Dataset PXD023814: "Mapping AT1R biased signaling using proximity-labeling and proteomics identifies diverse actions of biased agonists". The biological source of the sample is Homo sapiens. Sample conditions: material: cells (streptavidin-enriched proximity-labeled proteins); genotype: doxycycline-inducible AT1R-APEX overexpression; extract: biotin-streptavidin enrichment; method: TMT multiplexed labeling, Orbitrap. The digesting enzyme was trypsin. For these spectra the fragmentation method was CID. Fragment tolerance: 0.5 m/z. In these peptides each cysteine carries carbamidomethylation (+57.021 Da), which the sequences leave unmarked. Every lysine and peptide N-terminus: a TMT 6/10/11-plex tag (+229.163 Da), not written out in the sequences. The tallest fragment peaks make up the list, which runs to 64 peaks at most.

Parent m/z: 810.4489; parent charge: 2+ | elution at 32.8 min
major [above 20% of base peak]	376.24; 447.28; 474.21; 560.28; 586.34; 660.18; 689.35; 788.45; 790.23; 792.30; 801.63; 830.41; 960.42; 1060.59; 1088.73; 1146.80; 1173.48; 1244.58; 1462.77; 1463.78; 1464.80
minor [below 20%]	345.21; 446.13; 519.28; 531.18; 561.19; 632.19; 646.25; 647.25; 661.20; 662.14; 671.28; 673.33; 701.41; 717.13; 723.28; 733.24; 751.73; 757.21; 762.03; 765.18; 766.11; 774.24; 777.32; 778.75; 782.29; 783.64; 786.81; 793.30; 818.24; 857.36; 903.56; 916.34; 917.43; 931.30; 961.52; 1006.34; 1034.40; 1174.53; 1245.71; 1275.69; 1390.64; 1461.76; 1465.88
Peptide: DEGEGTLELAK [almost certain, 99%]
Molecular formula: C64[13C]8H120N14[15N]2O25 | Calculated monoisotopic mass: 1618.8820 Da | Backbone bonds with an ion: 10 of 10 | From protein: Rho GTPase-activating protein 22 (ARHGAP22, Q7Z5H3) | Order taken from the database: none
Identified fragments:
mz,ion
801.63,precursor-H2O++
1060.59,b8
560.28,y3
660.18,b4
376.24,y1
1146.80,y9
960.42,y7
447.28,y2
1244.58,b10
474.21,b2
1173.48,b9
689.35,y4
345.21,b1
1275.69,y10
931.30,b7
632.19,a4
903.56,y6
717.13,b5
531.18,b3
446.13,a2
818.24,b6
1245.71,b10 isotope
671.28,y4-H2O
661.20,b4 isotope
1174.53,b9 isotope
561.19,y3 isotope
961.52,y7 isotope